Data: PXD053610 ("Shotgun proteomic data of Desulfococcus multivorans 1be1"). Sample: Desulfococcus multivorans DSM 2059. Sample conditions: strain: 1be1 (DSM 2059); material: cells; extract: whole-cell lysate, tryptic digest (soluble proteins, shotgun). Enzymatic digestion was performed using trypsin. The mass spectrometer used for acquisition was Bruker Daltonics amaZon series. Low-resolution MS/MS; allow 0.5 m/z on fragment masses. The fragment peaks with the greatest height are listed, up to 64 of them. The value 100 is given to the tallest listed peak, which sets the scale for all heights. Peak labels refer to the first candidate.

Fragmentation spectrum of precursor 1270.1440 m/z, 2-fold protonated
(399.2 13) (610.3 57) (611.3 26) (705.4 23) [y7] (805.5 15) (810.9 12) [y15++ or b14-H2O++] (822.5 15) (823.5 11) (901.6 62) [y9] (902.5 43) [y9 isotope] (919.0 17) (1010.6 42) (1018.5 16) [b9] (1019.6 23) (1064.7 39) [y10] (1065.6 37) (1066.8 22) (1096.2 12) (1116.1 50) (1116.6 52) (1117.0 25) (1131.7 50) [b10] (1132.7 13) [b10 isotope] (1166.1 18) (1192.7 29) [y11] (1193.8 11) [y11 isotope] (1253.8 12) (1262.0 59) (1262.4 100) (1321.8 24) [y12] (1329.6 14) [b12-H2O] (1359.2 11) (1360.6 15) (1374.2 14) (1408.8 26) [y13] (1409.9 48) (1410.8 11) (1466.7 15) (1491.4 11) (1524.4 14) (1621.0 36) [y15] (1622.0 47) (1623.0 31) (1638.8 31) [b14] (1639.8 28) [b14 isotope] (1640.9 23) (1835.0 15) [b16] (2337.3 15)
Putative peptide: [Gln->pyro-Glu]-QVVPNPWDVISEKYPVGTTIEGK - good
Modified residues: cyclisation to pyroglutamate on the N-terminus | Molecular formula: C117H179N27O36 | Error: -10.7 ppm | Share of listed intensity explained: 35% | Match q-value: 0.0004 | Measured neutral mass: 2538.273 Da | Order not shown by the fragments: Q1-D8, P15-V16, G17-K23